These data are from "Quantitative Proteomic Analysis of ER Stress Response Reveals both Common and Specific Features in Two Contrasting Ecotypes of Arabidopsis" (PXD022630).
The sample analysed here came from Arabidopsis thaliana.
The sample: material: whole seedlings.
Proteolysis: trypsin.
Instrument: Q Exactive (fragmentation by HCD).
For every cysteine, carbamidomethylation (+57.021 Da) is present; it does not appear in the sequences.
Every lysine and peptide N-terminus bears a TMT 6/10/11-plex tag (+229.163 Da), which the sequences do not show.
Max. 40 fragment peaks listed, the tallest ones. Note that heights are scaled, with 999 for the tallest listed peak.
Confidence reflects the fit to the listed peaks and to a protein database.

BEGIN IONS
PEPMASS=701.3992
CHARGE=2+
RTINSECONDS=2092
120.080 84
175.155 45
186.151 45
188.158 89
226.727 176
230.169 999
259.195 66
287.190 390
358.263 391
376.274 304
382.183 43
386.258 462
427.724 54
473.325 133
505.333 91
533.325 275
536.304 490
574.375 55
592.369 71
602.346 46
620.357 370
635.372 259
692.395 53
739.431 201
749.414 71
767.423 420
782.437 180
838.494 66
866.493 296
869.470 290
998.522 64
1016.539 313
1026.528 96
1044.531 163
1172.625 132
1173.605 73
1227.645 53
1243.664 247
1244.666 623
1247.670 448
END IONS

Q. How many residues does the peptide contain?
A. 8 residues long.

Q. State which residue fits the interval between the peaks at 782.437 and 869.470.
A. Measured gap 87.033 versus residue mass 87.032: a match to serine (S).

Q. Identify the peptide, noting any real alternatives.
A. GVFSFVCK - 99%

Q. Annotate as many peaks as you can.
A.
| m/z | ion |
|---|---|
| 120.080 | immonium F |
| 230.169 | intact tag |
| 259.195 | a1 |
| 287.190 | b1 |
| 358.263 | a2 |
| 376.274 | y1 |
| 386.258 | b2 |
| 505.333 | a3 |
| 533.325 | b3 |
| 536.304 | y2 |
| 592.369 | a4 |
| 602.346 | b4-H2O |
| 620.357 | b4 |
| 635.372 | y3 |
| 692.395 | precursor-H2O^2 |
| 739.431 | a5 |
| 749.414 | b5-H2O |
| 767.423 | b5 |
| 782.437 | y4 |
| 838.494 | a6 |
| 866.493 | b6 |
| 869.470 | y5 |
| 998.522 | y6-H2O |
| 1016.539 | y6 |
| 1026.528 | b7 |

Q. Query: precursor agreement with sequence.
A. By calculation the m/z is 701.4019, which means an error of -3.8 ppm.

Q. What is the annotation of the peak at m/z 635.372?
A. The m/z 635.372 peak is y3, meaning the last 3 residues (VCK), charge 1+.